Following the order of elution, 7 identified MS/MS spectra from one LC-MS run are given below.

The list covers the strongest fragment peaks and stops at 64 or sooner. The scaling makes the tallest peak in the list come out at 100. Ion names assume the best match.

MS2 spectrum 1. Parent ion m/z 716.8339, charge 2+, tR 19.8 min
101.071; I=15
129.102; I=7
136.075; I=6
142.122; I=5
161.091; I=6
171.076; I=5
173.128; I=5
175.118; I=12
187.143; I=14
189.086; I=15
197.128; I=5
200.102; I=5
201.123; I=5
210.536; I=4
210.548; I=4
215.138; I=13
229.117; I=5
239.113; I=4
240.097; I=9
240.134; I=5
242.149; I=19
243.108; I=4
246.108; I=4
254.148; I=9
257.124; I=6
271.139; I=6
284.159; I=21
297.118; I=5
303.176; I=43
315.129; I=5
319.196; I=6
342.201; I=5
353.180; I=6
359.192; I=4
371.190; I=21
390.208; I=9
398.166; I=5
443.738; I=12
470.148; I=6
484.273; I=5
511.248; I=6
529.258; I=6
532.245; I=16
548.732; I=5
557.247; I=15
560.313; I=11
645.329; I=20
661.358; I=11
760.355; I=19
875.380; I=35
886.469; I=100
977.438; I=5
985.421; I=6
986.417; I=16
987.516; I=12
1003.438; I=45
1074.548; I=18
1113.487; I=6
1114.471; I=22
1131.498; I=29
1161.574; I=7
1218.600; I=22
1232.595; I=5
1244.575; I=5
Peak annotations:
mz,ion
101.071,immonium Q
161.091,a2
171.076,b2-H2O
173.128,internal-SL-CO
175.118,y1
189.086,b2
201.123,internal-SL
229.117,internal-DL
242.149,internal-LQ
257.124,internal-QQ
284.159,b3-H2O
303.176,y2
532.245,y4
557.247,y9-H2O++
645.329,y5
760.355,y6
875.380,y7
985.421,y8-H2O
986.417,y8-NH3
1003.438,y8
1114.471,y9-NH3
1131.498,y9
1244.575,y10
Matches: {"TSLQQDDLNDQR": "99%"}
Explained intensity: 49% | Order not shown by the fragments: T1-S2, N9-D10

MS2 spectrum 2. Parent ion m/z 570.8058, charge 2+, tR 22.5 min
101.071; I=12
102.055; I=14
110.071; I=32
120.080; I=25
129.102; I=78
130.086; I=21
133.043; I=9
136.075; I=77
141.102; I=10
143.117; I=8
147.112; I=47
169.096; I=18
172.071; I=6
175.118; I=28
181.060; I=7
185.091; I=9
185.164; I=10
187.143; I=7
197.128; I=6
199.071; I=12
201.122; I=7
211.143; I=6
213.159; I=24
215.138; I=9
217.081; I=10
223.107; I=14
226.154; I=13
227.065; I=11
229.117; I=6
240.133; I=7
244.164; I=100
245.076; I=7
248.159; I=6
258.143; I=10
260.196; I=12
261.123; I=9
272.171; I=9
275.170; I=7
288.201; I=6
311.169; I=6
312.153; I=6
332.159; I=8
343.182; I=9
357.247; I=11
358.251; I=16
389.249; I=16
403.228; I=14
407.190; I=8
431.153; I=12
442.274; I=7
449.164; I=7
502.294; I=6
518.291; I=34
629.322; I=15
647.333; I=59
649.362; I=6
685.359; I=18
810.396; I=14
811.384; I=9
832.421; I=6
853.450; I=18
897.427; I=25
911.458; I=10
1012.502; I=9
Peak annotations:
mz,ion
101.071,immonium Q
120.080,immonium F
129.102,y1-H2O
130.086,y1-NH3
147.112,y1
258.143,y2-NH3
275.170,y2
403.228,y4
502.294,y5
649.362,y6
911.458,y8
1012.502,y9
Matches: {"KTDFFVGAQK": "90%"}
Explained intensity: 23% | Order not shown by the fragments: D3-F4, G7-A8

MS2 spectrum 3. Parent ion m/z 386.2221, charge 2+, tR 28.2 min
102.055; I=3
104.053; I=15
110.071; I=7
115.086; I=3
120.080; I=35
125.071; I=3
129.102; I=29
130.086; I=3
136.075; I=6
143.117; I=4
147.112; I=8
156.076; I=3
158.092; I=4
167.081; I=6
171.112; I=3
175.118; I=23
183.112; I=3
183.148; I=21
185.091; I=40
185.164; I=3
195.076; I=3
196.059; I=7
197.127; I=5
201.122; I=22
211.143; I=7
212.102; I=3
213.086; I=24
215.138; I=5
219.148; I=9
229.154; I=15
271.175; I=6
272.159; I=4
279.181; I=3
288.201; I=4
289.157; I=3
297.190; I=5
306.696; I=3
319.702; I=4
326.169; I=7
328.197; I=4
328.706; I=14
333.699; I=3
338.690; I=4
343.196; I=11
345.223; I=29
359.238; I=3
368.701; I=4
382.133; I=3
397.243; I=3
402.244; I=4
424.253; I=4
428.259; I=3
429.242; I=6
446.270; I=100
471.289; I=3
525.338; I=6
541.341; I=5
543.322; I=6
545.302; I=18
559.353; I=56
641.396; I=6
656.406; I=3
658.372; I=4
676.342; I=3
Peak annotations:
mz,ion
143.117,internal-GL-CO
158.092,y1-NH3
171.112,internal-GL
175.118,y1
183.148,internal-PI-CO
185.091,a2
195.076,b2-H2O
197.127,internal-IT-H2O
211.143,internal-PI
213.086,b2
215.138,internal-IT
271.175,y2-NH3
272.159,internal-ITG
288.201,y2
319.702,y6-H2O++
326.169,b3
328.197,y3-NH3
328.706,y6++
345.223,y3
428.259,y4-H2O
429.242,y4-NH3
446.270,y4
541.341,y5-H2O
559.353,y5
656.406,y6
Matches: {"DPITGLR": "99%"}
Explained intensity: 58% | Order not shown by the fragments: none

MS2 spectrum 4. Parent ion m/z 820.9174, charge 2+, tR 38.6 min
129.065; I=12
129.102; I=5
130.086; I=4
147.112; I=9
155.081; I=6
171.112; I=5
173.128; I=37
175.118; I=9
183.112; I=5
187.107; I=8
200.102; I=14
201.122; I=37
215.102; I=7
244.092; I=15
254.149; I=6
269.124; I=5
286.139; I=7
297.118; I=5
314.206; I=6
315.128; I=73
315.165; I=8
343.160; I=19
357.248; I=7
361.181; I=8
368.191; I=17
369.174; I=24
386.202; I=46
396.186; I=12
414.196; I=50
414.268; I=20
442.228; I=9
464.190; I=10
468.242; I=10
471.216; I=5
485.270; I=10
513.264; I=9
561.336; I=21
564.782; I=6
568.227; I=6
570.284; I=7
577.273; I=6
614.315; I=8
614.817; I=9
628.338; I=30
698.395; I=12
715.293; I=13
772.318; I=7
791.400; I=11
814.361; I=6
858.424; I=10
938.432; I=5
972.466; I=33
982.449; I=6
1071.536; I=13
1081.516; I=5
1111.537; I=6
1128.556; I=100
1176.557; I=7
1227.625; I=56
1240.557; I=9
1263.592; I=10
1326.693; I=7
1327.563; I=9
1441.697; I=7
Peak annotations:
mz,ion
129.065,b2
129.102,y1-H2O
130.086,y1-NH3
147.112,y1
155.081,internal-GP
187.107,internal-DV-CO
200.102,b3
215.102,internal-DV
244.092,internal-GAD
286.139,internal-ADV
297.118,b4-H2O
315.128,b4
343.160,internal-GADV
357.248,y3
386.202,a5
396.186,b5-H2O
414.196,b5
414.268,y4
485.270,a6
513.264,b6
561.336,y5
564.782,y10++
570.284,b7
614.315,y11++
614.817,y11++ isotope
698.395,y6
858.424,y7
972.466,y8
1071.536,y9
1111.537,y10-NH3
1128.556,y10
1227.625,y11
1326.693,y12
Matches: {"AGADVVGVNC[Carbamidomethyl]HFGPIK": "99%"}
Explained intensity: 65% | Order not shown by the fragments: A1-G2, P14-I15

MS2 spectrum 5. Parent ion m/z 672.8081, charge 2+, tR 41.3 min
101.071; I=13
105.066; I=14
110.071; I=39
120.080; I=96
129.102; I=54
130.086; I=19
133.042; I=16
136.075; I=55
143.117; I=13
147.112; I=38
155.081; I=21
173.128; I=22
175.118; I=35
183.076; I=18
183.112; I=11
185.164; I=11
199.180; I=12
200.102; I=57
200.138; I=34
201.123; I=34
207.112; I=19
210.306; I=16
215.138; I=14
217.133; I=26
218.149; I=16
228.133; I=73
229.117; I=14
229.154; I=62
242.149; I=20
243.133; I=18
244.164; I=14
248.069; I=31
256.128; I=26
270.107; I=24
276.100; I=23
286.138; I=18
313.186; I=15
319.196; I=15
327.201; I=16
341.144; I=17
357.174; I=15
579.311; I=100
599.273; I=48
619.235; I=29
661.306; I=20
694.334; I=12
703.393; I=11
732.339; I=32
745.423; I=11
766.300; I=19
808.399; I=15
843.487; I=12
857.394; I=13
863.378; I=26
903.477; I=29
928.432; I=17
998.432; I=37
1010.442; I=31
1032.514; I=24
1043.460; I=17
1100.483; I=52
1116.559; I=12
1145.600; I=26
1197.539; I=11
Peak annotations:
mz,ion
120.080,immonium F
129.102,y1-H2O
130.086,y1-NH3
136.075,immonium Y
147.112,y1
200.138,y2-H2O
201.123,y2-NH3
217.133,a2
218.149,y2
270.107,internal-PGD
319.196,y3
341.144,internal-PGDA
579.311,y5
599.273,y11++
619.235,internal-PGDAYD
694.334,y6
766.300,b7
857.394,y7
928.432,y8
1043.460,y9
1100.483,y10
1197.539,y11
Matches: {"FPGDAYDPYTAK": "99%"}
Explained intensity: 44% | Order not shown by the fragments: P8-Y9

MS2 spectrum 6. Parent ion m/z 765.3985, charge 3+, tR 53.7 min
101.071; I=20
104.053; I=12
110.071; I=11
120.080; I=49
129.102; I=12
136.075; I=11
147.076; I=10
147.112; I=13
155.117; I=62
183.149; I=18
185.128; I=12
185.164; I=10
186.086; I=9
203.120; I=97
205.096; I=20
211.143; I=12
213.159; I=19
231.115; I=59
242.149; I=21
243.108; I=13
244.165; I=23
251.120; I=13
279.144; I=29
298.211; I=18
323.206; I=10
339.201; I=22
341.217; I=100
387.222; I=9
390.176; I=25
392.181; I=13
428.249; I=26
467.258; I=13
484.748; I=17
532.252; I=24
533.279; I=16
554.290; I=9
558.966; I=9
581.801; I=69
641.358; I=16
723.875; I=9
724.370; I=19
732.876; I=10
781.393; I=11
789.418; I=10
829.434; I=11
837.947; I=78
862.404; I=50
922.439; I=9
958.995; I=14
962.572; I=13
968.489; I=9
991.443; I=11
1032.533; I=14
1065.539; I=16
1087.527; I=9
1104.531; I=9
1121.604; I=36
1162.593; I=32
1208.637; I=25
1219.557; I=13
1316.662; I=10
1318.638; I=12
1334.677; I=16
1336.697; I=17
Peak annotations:
mz,ion
101.071,immonium Q
104.053,immonium M
110.071,immonium H
120.080,immonium F
129.102,y1-H2O
147.112,y1
183.149,internal-PI-CO
186.086,internal-GQ
203.120,a2
205.096,internal-FG
211.143,internal-PI
231.115,b2
242.149,internal-IQ
243.108,internal-GGQ
244.165,y2
323.206,y3-H2O
339.201,internal-QPI
341.217,y3
390.176,internal-FGGQ
428.249,y4
467.258,internal-QPIQ
554.290,internal-PIQQS
641.358,y6
723.875,y13-H2O++
724.370,y13-NH3++
732.876,y13++
789.418,y14++
829.434,y15-NH3++
837.947,y15++
958.995,y18++
1032.533,y19++
1121.604,y10
1208.637,y11
1336.697,y12
Matches: {"VMFGGQPIQQSPFHVNVSPPK": "99%"}
Explained intensity: 60% | Order not shown by the fragments: V1-M2, G4-Q6, P12-V15, N16-V17

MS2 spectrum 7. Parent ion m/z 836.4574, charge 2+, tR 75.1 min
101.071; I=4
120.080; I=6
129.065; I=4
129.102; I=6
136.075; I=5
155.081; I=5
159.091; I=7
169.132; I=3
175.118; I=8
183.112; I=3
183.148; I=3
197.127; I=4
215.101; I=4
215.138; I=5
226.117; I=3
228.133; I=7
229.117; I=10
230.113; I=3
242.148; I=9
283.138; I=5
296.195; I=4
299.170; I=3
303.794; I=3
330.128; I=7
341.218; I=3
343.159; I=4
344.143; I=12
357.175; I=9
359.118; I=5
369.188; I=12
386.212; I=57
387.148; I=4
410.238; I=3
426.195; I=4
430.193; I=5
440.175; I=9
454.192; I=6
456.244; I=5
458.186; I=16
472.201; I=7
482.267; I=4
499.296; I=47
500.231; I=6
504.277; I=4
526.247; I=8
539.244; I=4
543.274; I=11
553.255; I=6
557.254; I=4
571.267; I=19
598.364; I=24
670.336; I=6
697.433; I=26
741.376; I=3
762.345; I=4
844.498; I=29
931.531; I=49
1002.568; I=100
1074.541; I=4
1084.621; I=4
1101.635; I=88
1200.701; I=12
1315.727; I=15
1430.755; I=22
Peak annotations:
mz,ion
101.071,a2
120.080,immonium F
129.065,b2
175.118,y1
215.101,internal-DV
229.117,internal-ID
242.148,b3
330.128,internal-DDV
344.143,internal-IDD
357.175,b4
369.188,y3-NH3
386.212,y3
454.192,b5-H2O
472.201,b5
482.267,y4-NH3
499.296,y4
543.274,a6
553.255,b6-H2O
571.267,b6
598.364,y5
670.336,b7
697.433,y6
741.376,b8
844.498,y7
931.531,y8
1002.568,y9
1074.541,b11
1101.635,y10
1200.701,y11
1315.727,y12
1430.755,y13
Matches: {"GAIDDVVASFVVLPNR": "99%"}
Explained intensity: 79% | Order not shown by the fragments: G1-A2, P14-N15

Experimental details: Sample from Actinia fragacea. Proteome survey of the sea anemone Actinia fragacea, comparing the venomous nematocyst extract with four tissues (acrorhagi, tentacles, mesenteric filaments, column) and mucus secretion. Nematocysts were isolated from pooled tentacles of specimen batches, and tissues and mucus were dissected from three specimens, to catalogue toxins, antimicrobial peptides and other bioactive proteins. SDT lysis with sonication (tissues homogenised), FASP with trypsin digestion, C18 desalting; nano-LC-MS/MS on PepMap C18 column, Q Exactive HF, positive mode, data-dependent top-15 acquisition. Peptides were produced with trypsin as the protease. Which instrument? Q Exactive HF.